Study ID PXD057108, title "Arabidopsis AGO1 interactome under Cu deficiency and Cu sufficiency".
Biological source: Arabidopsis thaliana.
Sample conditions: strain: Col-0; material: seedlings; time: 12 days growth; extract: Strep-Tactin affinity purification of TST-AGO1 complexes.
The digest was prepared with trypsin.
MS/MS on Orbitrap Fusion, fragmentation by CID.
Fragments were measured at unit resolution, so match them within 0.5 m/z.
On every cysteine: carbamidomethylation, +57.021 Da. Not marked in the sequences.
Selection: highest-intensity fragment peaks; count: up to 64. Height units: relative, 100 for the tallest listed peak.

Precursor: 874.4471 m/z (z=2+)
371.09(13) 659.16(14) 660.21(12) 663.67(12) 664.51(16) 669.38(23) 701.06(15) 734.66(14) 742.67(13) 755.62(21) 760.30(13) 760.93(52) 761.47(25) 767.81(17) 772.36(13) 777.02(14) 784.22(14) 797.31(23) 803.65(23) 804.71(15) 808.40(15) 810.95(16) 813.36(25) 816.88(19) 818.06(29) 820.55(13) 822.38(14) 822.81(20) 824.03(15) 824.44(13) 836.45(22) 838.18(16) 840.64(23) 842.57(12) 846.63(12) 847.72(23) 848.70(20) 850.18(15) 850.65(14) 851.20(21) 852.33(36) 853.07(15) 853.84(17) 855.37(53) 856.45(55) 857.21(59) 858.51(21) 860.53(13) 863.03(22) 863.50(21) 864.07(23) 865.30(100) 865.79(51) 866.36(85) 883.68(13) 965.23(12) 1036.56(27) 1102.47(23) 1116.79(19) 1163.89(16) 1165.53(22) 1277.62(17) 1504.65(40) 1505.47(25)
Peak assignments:
y7	865.30
b8	883.68
parent-H2O++	865.79
Peptide call: TLKEIQAVPEDEGYR
Estimated confidence: 90%
Other candidates: none close
Elemental formula: C76H122N20O27; Calculated mass: 1746.8788 Da; Measured neutral mass: 1746.880 Da; Order not shown by the fragments: T1-V8, P9-R15